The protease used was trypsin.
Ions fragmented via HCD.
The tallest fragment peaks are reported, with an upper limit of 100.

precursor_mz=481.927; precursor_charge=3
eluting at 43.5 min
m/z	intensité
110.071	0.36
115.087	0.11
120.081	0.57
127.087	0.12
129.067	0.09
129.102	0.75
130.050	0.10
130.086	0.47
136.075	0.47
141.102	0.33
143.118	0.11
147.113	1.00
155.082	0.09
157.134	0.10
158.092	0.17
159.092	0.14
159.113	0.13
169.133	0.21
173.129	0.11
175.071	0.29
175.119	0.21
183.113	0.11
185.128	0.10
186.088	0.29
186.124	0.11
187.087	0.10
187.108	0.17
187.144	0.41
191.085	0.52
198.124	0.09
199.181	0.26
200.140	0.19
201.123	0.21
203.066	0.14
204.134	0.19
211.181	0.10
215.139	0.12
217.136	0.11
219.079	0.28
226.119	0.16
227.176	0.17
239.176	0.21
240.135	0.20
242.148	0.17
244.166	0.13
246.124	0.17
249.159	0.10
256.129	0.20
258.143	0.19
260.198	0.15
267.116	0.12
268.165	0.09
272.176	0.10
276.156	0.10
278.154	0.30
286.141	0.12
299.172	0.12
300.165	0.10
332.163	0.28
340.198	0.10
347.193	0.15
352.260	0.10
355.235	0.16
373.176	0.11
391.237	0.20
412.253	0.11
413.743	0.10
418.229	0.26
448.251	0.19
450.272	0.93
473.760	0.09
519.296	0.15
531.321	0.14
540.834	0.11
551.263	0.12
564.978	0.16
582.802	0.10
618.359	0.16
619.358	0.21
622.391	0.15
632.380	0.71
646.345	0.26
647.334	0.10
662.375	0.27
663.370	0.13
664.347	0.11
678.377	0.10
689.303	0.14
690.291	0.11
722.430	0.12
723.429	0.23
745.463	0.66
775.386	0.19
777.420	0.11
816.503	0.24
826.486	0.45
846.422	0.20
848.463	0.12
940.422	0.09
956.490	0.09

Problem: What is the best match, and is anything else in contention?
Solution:
1) LLGQVSAEDLAAEK (99%)

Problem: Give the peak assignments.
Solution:
y1-H2O	129.102
y1-NH3	130.086
y1	147.113
a2	199.181
b2	227.176
y2-H2O	258.143
y2	276.156
y3	347.193
b4	412.253
y4	418.229
y5	531.321
y6	646.345
y7	775.386
y8	846.422

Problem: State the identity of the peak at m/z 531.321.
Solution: m/z 531.321 is y5: the last 5 residues (LAAEK), charge 1+.

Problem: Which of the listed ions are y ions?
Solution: y1, y2, y3, y4, y5, y6, y7 and y8.